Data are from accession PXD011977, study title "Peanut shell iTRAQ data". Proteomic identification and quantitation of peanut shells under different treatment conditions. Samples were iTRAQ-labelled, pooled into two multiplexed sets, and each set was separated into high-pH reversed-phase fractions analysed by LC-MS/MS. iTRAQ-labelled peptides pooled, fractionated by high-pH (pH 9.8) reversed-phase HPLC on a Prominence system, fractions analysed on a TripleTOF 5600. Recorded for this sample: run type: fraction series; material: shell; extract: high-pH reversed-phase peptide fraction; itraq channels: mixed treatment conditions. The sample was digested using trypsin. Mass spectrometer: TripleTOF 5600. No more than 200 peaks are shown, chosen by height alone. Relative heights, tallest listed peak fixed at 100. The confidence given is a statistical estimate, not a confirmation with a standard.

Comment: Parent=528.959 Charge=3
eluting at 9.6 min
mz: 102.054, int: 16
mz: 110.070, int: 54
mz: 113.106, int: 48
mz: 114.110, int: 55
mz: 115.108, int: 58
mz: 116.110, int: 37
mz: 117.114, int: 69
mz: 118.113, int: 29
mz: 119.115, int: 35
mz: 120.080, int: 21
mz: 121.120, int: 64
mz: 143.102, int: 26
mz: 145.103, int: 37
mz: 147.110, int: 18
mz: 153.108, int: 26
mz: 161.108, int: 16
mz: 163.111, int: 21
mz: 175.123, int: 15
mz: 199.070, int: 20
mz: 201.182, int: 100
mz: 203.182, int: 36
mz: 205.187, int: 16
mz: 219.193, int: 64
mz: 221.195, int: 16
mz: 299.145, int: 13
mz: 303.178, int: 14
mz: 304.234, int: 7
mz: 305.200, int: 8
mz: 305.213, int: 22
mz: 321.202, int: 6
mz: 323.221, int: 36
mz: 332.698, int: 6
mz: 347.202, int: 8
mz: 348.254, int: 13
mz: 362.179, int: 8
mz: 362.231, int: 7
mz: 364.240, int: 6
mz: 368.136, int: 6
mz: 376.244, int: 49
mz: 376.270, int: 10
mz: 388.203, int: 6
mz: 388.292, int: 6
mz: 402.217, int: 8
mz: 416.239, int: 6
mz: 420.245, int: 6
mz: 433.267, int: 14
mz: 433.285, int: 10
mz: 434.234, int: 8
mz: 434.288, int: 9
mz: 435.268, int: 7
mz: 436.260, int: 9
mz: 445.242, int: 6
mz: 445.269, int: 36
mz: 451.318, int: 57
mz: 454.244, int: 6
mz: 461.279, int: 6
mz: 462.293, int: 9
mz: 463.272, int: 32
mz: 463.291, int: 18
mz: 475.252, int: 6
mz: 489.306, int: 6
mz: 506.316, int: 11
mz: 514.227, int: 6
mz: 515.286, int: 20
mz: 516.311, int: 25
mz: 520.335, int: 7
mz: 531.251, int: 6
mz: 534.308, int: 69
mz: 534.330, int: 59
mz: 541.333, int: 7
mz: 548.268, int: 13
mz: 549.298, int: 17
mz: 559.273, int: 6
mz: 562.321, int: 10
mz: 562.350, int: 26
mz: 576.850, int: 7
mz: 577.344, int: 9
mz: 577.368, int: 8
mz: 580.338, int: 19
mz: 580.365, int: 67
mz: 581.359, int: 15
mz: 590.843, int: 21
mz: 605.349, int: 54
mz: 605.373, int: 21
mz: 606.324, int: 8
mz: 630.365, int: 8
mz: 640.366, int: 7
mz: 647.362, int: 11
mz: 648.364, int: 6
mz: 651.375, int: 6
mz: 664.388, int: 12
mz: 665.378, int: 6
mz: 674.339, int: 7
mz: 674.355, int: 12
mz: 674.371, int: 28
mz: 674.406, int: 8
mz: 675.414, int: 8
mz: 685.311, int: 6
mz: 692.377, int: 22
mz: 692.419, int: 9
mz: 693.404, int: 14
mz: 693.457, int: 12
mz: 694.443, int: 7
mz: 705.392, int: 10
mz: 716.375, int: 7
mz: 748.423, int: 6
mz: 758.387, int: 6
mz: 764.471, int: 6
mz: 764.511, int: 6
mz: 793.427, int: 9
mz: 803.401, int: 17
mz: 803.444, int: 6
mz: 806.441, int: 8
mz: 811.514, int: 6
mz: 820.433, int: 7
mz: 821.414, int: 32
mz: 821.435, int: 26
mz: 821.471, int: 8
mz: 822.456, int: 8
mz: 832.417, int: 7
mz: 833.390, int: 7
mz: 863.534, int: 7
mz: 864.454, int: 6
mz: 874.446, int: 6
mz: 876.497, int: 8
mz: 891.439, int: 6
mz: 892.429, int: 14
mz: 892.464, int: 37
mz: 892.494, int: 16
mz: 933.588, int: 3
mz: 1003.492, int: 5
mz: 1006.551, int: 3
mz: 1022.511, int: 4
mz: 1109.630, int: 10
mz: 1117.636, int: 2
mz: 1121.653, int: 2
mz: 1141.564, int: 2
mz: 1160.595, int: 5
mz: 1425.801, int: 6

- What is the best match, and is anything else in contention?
  [+304.2054]-ASAASEAIEK[+304.2054] [99%]

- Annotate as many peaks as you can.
  102.054 [E immonium] | 113.106 [tag reporter] | 114.110 [tag reporter] | 115.108 [tag reporter] | 116.110 [tag reporter] | 117.114 [tag reporter] | 118.113 [tag reporter] | 119.115 [tag reporter] | 121.120 [tag reporter] | 305.213 [whole tag] | 348.254 [a1] | 376.244 [b1] | 445.269 [b2-18] | 451.318 [y1] | 463.291 [b2] | 506.316 [a3] | 516.311 [b3-18] | 534.308 [b3] | 562.350 [y2-18] | 580.365 [y2] | 605.349 [b4] | 664.388 [a5] | 674.371 [b5-18] | 692.377 [b5] | 693.457 [y3] | 764.471 [y4] | 821.435 [b6] | 874.446 [b7-18] | 876.497 [y5-17] | 892.464 [b7]

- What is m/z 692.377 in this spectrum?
  What appears at m/z 692.377 is b5, namely the first 5 residues (ASAAS), charge 1+.

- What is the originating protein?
  Sulfurtransferase (Ahy_B08g090687, A0A444Y0H7), residues 219 to 228; it is shared, with other genes numbering 1.

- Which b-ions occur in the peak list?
  b1, b2, b3, b4, b5, b6 and b7.

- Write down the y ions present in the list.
  y1, y2, y3 and y4.